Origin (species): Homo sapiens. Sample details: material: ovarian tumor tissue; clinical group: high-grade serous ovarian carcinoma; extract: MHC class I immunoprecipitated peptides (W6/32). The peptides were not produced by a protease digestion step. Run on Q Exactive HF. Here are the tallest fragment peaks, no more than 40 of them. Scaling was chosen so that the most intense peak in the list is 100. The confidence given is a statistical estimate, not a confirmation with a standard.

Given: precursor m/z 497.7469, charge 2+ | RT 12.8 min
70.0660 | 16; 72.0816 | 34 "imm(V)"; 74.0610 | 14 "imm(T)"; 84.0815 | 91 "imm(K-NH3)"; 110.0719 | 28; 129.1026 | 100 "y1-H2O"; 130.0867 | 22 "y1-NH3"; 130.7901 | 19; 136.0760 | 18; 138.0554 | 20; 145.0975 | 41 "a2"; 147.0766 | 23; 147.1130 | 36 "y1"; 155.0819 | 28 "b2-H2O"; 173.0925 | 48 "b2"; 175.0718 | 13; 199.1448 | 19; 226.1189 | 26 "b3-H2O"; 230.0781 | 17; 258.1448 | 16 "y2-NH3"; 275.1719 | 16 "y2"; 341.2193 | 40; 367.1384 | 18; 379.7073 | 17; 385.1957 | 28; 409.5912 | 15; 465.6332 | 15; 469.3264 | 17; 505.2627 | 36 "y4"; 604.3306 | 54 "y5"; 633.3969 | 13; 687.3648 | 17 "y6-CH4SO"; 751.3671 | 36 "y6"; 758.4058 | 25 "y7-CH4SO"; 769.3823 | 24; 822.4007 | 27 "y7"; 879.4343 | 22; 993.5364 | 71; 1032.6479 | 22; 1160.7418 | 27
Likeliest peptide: ATAM(+15.99)VTEQK
Reliability: 99%
PTMs: oxidation on M4 | Chemical formula: C40H71N11O16S | Theoretical neutral mass: 993.4801 Da | Explained intensity: 57% | Backbone bonds with an ion: 6 of 8 | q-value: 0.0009 | Protein match: Granule associated Rac and RHOG effector protein 1 (GARRE1, O15063) | Order taken from the database: A1-T2, T6-E7